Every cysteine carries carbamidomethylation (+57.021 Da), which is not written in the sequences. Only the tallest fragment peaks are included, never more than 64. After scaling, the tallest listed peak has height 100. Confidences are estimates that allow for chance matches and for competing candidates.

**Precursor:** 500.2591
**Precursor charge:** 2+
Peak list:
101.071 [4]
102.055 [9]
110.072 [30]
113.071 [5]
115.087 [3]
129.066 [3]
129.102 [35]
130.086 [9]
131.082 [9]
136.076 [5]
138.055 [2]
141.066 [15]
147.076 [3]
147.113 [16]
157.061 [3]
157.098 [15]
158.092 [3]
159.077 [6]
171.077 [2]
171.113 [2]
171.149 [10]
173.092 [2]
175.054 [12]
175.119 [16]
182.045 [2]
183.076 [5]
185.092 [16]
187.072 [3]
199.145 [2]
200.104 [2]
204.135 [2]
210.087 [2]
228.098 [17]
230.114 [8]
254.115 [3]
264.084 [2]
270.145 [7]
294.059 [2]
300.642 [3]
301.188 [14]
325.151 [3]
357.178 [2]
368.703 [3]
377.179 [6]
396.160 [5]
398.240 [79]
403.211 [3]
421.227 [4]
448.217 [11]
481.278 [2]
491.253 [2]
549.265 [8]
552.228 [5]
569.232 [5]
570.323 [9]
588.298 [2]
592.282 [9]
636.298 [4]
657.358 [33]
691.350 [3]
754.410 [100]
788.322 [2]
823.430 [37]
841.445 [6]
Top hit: GTSPSATPPGK (99%)
Monoisotopic mass: 998.5033 Da; Intensity explained: 68%; Bond coverage: 8 of 10; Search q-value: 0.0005; Protein match: Flagellar attachment zone protein 1 conserved domain-containing protein (Tb10.70.7320, Q38CF6); Location: 448-458; Species: Trypanosoma brucei; Neutral mass: 998.504 Da
Ions assigned: 129.102 y(1)-H2O, 130.086 y(1)-NH3, 131.082 a(2), 141.066 b(2)-H2O, 147.113 y(1), 157.098 int SP-CO, 159.077 b(2), 173.092 int AT, 185.092 int SP, 204.135 y(2), 228.098 b(3)-H2O, 270.145 int ATP, 301.188 y(3), 325.151 b(4)-H2O, 357.178 int PSAT, 368.703 y(8)-H2O++, 398.240 y(4), 421.227 y(9)++, 481.278 y(5)-H2O, 491.253 p-H2O++, 570.323 y(6), 657.358 y(7), 754.410 y(8), 823.430 y(9)-H2O, 841.445 y(9)

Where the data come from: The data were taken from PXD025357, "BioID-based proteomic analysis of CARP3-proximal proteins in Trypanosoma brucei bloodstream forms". Sample species: Trypanosoma brucei. Sample details: material: cells; time: bloodstream form. Digestion: trypsin. Tandem mass spectra were obtained on Q Exactive. Multiply charged fragments may be listed at their singly charged m/z, since the data were charge-deconvoluted.